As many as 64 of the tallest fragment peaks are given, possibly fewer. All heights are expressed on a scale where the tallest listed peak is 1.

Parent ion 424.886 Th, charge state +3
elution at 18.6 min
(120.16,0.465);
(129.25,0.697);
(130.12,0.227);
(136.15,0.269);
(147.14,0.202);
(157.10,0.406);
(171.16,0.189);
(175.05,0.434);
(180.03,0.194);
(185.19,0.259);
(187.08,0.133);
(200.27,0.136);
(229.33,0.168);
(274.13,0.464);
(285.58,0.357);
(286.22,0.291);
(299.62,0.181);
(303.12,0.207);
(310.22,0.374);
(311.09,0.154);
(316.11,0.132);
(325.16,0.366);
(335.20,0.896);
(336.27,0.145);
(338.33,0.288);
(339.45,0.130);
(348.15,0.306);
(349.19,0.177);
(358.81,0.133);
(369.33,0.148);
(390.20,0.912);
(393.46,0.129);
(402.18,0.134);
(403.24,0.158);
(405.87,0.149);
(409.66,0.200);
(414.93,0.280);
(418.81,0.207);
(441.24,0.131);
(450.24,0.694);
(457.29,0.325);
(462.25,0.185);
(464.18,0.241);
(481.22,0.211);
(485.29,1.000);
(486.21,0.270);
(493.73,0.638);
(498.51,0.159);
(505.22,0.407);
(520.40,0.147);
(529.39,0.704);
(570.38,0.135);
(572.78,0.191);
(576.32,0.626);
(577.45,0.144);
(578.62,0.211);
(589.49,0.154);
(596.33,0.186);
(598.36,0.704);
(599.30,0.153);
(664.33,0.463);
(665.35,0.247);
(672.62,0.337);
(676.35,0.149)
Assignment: [Gln->pyro-Glu]-QVHHIVADSGAR 99%
PTMs: cyclisation to pyroglutamate on the N-terminus
Chemical formula: C54H85N19O17
Calculated monoisotopic mass: 1271.6371 Da
Backbone bonds with an ion: 8 of 11
Measured neutral mass: 1271.636 Da
Order taken from the database: Q1-H3, G10-A11
Peak labels:
175.05	y(1)
303.12	y(3)
390.20	y(4)
505.22	y(5)
576.32	y(6)
338.33	y(7)^2+
348.15	b(3)
485.29	b(4)
598.36	b(5)
299.62	b(5)^2+
157.10	y(1)-H2O
486.21	b(4) isotope
577.45	y(6) isotope
599.30	b(5) isotope

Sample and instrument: The sample derives from Methylorubrum extorquens PA1. Recorded for this sample: strain: PA1; material: bacterial cells. Proteolysis: trypsin. Instrument: Orbitrap Fusion (fragmentation by HCD). Expect fragment mass errors of up to 0.5 m/z.